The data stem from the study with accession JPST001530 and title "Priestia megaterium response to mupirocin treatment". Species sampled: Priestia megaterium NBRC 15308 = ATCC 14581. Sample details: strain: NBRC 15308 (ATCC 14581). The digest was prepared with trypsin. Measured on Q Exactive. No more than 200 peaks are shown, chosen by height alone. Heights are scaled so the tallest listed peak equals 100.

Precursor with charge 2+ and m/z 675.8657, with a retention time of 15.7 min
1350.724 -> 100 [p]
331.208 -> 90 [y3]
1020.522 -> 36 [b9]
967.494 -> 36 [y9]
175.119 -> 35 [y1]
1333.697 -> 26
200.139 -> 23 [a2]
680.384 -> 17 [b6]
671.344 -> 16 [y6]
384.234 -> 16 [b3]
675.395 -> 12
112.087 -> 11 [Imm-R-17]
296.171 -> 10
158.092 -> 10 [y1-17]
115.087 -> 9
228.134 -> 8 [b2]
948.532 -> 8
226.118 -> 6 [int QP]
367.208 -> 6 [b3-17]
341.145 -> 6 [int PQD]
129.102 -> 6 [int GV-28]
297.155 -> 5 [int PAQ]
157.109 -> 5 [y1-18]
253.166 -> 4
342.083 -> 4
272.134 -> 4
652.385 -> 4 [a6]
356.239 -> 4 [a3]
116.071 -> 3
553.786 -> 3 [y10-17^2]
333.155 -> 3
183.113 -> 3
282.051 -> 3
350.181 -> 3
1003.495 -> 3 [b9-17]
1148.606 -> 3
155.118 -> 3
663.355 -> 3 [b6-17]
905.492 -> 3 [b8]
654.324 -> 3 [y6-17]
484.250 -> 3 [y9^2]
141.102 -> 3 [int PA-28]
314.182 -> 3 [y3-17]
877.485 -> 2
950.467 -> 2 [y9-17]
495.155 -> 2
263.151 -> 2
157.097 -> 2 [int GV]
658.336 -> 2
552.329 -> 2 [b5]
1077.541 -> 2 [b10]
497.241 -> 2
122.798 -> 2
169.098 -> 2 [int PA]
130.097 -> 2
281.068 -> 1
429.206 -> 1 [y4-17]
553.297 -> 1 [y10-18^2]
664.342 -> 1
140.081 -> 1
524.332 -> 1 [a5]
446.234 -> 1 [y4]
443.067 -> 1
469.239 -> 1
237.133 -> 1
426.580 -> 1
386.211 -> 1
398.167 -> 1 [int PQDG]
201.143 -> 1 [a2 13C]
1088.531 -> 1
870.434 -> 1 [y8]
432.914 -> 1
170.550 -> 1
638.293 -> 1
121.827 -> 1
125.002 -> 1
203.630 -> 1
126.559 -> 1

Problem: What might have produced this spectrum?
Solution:
1) NIRPAQPQDGVR (very strong)

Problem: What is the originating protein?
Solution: OB-fold nucleic acid binding domain protein (BG04_2868, A0A0B6AMP1), residues 86 to 97.

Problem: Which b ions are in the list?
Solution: b2, b3, b5, b6, b8, b9 and b10.

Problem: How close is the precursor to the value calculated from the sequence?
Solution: The mass error is +0.3 ppm, as the calculated m/z is 675.8655.

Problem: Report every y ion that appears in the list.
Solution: y1, y3, y4, y6, y8 and y9.